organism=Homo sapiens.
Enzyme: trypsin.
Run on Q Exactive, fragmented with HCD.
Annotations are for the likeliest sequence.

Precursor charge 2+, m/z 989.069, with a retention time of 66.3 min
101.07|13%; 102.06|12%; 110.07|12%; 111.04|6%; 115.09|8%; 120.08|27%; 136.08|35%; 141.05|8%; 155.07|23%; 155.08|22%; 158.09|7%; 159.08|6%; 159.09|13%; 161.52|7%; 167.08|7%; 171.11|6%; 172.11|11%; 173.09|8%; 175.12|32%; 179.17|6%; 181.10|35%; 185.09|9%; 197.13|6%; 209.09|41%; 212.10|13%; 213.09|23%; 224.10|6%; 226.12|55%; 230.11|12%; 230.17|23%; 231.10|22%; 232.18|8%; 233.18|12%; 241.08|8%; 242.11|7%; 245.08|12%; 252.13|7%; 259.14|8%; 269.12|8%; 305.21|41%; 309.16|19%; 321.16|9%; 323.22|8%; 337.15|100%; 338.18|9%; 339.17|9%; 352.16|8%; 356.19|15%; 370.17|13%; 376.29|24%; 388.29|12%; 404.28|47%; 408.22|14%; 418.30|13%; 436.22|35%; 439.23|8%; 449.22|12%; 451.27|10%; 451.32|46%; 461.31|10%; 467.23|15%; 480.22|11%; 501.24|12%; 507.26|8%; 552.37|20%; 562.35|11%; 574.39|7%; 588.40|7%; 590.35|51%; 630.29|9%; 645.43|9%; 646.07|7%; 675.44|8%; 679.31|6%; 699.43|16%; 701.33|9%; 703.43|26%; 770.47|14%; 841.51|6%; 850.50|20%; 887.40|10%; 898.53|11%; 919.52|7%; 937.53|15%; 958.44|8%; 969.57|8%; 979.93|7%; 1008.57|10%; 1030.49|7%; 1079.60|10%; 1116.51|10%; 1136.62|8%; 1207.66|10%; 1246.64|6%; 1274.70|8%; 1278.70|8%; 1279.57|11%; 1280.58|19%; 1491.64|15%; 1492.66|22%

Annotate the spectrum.
y1 +K[TMTpro]	451.32
y2 +T	552.37
y3 +F	699.43
y4 +A	770.47
y5 +A	841.51
y6 +G	898.53
y7 +A	969.57
y10 +FSA	1274.70
b1 +[TMTpro]-V	404.28
b2 +G	461.31
b3 +E	590.35
b4 +I	703.43
b5 +F	850.50
b6 +S	937.53
b7 +A	1008.57
b8 +A	1079.60
b9 +G	1136.62
b10 +A	1207.66
b11 +A	1278.70
b6-H2O	919.52
a1	376.29
a3	562.35
a4	675.44
SAA-H2O internal	212.10
SAA internal	230.11
immonium E	102.06
immonium F	120.08
intact tag	305.21

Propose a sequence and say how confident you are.
* [TMTpro]-VGEIFSAAGAAFTK[TMTpro] - 0.99

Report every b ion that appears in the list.
b1, b2, b3, b4, b5, b6, b7, b8, b9, b10 and b11.

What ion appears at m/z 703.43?
The ion observed at m/z 703.43 is b4. It represents the first 4 residues (VGEI), charge 1+.

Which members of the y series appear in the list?
y1, y2, y3, y4, y5, y6, y7 and y10.

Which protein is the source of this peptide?
BPTF-associated chromatin complex component 1 (BACC1, Q8IXM2), residues 8 to 21.